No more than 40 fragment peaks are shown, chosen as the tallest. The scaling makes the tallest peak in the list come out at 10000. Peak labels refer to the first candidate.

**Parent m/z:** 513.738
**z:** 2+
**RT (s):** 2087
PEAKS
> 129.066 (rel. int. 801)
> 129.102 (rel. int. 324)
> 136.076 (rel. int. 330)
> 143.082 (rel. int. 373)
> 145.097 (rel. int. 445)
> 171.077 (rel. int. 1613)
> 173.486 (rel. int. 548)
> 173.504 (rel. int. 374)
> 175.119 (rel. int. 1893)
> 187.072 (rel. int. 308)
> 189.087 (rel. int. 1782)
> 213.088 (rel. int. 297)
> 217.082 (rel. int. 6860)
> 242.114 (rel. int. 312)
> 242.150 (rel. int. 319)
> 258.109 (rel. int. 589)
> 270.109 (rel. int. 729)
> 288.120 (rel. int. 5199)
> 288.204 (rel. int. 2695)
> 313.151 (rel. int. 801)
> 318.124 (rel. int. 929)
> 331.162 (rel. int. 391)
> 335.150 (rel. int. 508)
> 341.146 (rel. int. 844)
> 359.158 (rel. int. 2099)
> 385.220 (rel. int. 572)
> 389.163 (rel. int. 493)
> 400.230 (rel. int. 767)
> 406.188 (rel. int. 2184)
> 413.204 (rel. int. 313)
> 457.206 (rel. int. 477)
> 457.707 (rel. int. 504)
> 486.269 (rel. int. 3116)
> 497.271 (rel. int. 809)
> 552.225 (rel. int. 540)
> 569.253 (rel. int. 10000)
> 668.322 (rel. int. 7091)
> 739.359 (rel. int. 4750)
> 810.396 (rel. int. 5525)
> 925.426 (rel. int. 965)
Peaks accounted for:
- 175.119: y1
- 335.150: y2
- 406.188: y3
- 569.253: y4
- 668.322: y5
- 739.359: y6
- 810.396: y7
- 925.426: y8
- 217.082: b2
- 288.120: b3
- 359.158: b4
- 318.124: y2-NH3
- 389.163: y3-NH3
- 552.225: y4-NH3
- 270.109: b3-H2O
- 341.146: b4-H2O
- 189.087: a2
- 331.162: a4
- 143.082: internal AA
- 187.072: internal DA
- 242.150: internal AAV
- 258.109: internal DAA
- 136.076: immonium Y
Potential peptides:
1. TDAAVYAC[+57.0215]R - 0.99
Monoisotopic mass: 1025.4600 Da
Intensity explained: 79%
Backbone bonds with an ion: 8 of 8
Protein match: Sialoadhesin (Siglec1, Q62230)
Residues: 763-771
Stretches of unproven order: none

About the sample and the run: This sample is of Mus musculus origin. The study asks why tumor-associated macrophages cross-present antigens poorly, linking this to hyperactive lysosomal cysteine protease activity, and tests a lysosome-targeted DNA nanodevice (E64-DNA) that inhibits these proteases in mouse tumor models. Proteomics compared whole-cell lysates of M1 and M2 bone marrow-derived macrophages and sorted M1-like and M2-like tumor-associated macrophages. enzyme=trypsin. The instrument was Orbitrap Fusion Lumos, and the fragmentation method was HCD.